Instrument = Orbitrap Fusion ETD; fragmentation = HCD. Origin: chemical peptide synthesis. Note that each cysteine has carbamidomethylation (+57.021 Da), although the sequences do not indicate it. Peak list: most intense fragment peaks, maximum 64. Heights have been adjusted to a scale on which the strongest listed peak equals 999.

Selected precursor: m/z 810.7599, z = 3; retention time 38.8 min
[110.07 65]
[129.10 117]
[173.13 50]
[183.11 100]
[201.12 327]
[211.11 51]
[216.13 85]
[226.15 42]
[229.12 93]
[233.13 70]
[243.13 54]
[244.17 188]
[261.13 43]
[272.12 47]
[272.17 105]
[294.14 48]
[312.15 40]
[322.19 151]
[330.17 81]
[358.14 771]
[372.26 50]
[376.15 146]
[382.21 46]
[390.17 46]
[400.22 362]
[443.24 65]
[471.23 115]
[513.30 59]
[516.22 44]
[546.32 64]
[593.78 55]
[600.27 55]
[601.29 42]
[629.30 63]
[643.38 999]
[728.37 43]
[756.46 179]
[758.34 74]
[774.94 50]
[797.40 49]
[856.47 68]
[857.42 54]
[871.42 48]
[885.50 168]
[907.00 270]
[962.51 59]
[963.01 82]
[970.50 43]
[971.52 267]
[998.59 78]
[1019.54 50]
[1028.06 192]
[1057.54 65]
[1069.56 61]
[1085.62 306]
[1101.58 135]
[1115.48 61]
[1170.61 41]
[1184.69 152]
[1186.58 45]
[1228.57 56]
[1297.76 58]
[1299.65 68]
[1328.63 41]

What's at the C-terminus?
K, lysine.

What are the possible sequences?
EVM[Oxidation]LETYNHLVSLEIPSSKPK, probability 0.99

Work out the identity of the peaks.
immonium H 110.07
y1-H2O 129.10
a2 201.12
b2-H2O 211.11
internal SK 216.13
y2-H2O 226.15
b2 229.12
internal M[Oxidation]L-CO 233.13
internal LE 243.13
y2 244.17
internal M[Oxidation]L 261.13
internal PSS 272.12
b3-CH4SO 312.15
y6^2 322.19
internal SLE 330.17
b3-H2O 358.14
y3 372.26
b3 376.15
internal M[Oxidation]LE 390.17
internal PSSK 400.22
b4-H2O 471.23
internal TYNH 516.22
y5 546.32
b5-H2O 600.27
y6 643.38
y7 756.46
y14^2 774.94
y15^2 856.47
y8 885.50
y16^2 907.00
y17-H2O^2 962.51
y17-NH3^2 963.01
y17^2 971.52
y9 998.59
y18-NH3^2 1019.54
y18^2 1028.06
y19-CH4SO^2 1069.56
y10 1085.62
y19^2 1101.58
b9-H2O 1115.48
y11 1184.69
b10-H2O 1228.57
y12 1297.76
b11-NH3 1328.63

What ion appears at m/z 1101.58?
m/z 1101.58: y19^2, the last 19 residues (MLETYNHLVSLEIPSSKPK), charge 2+.

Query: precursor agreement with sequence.
The mass error is +2.7 ppm, as the calculated m/z is 810.7577.

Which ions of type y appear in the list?
y2, y3, y5, y6, y7, y8, y9, y10, y11, y12, y14, y15, y16, y17, y18 and y19.

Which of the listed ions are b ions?
b2 and b3.